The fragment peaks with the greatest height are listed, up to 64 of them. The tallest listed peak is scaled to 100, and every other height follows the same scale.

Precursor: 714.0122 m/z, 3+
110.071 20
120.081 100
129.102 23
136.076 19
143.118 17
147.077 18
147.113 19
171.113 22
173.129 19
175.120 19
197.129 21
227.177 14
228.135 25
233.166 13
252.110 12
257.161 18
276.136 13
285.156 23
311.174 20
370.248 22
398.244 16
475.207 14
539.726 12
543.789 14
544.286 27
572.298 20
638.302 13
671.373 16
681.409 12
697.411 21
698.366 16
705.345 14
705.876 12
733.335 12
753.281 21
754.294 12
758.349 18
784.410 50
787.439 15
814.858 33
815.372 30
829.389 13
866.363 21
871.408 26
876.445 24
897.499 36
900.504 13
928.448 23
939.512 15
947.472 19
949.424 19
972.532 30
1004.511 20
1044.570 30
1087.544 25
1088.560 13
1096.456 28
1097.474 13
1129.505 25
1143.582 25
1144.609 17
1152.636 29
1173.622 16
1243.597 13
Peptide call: NHQEEDLTEFLCANHVLK - near certain, 99%
Calculated mass: 2139.0055 Da | Precursor mass error: +4.3 ppm | Explained intensity: 31% | Organism: Mus musculus
Assigned peaks:
Imm-H 110.071
Imm-F 120.081
y1-H2O 129.102
y1 147.113
b2 252.110
b8-H2O²⁺ 475.207
b9-H2O²⁺ 539.726
y6 681.409
b6 753.281
y7 784.410
b7 866.363
y8 897.499
y9 1044.570
b9 1096.456
y10 1173.622

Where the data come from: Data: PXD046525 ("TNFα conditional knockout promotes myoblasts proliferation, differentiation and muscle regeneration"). Organism(s): Mus musculus. The sample: material: primary myoblasts; genotype: floxed control (Tnf flox); time: 2 days differentiation; extract: cytoplasmic protein fraction. The digestion used trypsin. Spectra from Orbitrap Exploris 480, fragmentation method HCD.